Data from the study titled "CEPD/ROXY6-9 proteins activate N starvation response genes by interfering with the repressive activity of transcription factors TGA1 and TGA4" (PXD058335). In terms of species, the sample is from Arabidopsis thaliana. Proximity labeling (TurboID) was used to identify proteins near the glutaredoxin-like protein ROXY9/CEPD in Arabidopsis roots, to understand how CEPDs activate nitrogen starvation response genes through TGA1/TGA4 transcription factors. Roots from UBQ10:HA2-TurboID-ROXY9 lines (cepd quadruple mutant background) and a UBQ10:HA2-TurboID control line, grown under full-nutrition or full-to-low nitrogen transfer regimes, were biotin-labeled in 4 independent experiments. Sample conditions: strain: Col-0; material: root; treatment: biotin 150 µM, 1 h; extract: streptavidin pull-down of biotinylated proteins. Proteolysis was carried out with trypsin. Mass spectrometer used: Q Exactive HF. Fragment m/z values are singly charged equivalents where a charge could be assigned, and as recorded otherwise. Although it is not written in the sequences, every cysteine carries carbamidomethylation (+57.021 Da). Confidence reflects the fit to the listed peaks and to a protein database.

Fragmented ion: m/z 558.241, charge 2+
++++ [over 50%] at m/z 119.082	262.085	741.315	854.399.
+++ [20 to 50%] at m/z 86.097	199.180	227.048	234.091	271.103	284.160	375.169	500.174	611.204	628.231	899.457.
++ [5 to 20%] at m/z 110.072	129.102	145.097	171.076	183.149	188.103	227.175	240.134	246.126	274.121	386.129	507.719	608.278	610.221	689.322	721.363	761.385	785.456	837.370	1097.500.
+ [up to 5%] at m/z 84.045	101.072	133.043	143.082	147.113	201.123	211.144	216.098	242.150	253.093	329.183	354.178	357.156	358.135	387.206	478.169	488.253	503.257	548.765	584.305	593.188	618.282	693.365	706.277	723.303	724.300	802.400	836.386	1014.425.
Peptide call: TCLLQNDHD
Conf.: 99%
Formula: C44H70N14O18S
Monoisotopic mass: 1114.4713 Da
Bonds covered: 7 of 8
Measured neutral mass: 1114.467 Da
Termini: one end was not made by the enzyme
Order taken from the database: H8-D9
Ions assigned: 84.045 Imm-Q-NH3 | 86.097 Imm-L/I | 101.072 Imm-Q | 110.072 Imm-H | 133.043 Imm-C(cam) | 199.180 internal LL-CO | 227.175 internal LL | 234.091 a(2) | 242.150 internal LQ | 246.126 internal CL-CO | 253.093 y(2)-H2O | 262.085 b(2) | 271.103 y(2) | 274.121 internal CL | 357.156 b(3)-H2O | 358.135 internal QND | 375.169 b(3) | 386.129 y(3) | 387.206 internal CLL | 488.253 b(4) | 500.174 y(4) | 507.719 y(8)++ | 610.221 y(5)-H2O | 611.204 y(5)-NH3 | 628.231 y(5) | 723.303 y(6)-H2O | 741.315 y(6) | 836.386 y(7)-H2O | 837.370 y(7)-NH3 | 854.399 y(7) | 1014.425 y(8)